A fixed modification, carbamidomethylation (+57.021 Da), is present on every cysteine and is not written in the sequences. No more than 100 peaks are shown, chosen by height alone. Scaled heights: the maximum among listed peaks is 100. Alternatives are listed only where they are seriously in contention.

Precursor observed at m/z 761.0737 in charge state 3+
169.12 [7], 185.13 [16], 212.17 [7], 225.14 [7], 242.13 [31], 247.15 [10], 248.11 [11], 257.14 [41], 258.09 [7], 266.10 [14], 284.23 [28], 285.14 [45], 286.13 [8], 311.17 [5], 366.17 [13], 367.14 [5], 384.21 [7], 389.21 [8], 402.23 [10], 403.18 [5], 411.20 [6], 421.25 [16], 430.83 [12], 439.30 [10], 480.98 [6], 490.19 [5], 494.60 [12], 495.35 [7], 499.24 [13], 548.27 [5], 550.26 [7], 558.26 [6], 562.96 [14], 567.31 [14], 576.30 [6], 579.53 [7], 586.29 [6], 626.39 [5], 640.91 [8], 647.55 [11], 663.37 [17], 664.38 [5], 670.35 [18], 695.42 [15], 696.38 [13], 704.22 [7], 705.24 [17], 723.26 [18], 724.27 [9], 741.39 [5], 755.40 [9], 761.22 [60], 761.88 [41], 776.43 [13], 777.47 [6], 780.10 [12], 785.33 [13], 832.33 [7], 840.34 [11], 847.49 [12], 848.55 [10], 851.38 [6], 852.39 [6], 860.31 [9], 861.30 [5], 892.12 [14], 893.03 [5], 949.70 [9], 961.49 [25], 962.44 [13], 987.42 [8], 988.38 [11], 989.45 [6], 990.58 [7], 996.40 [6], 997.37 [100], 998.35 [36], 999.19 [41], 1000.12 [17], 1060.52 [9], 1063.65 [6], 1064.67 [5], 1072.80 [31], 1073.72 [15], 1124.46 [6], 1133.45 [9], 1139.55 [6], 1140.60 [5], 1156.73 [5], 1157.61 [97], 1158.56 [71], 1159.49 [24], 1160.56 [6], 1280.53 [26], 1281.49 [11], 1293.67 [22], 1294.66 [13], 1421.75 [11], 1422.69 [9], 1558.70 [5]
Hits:
1. HFVDSHHQK(+8)PVNAIIEHVR(+10) [0.99]
Calculated monoisotopic mass: 2280.1995 Da | Explained intensity: 53% | Protein's organism: Homo sapiens | Measured neutral mass: 2280.199 Da
Fragment ions: 185.13 y1, 257.14 a2, 266.10 y2-H2O, 284.23 y2, 285.14 b2, 366.17 b3-H2O, 384.21 b3, 421.25 y3, 430.83 b7(2+), 499.24 b4, 550.26 y4, 558.26 a5, 562.96 b9(2+), 579.53 y10(2+), 586.29 b5, 647.55 y11(2+), 663.37 y5, 664.38 y5+i, 705.24 b6-H2O, 723.26 b6, 724.27 b6+i, 755.40 p-H2O(3+), 776.43 y6, 777.47 y6+i, 780.10 y13(2+), 832.33 a7, 847.49 y7, 860.31 b7, 861.30 b7+i, 892.12 y15(2+), 949.70 y16(2+), 961.49 y8, 962.44 y8+i, 988.38 b8, 989.45 b8+i, 999.19 y17(2+), 1060.52 y9, 1063.65 y18-H2O(2+), 1072.80 y18(2+), 1124.46 b9, 1157.61 y10, 1158.56 y10+i, 1293.67 y11, 1294.66 y11+i, 1421.75 y12, 1422.69 y12+i

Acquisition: Source species: Homo sapiens. Acquisition instrument: Orbitrap Fusion. Fragments were measured at unit resolution, so match them within 0.5 m/z.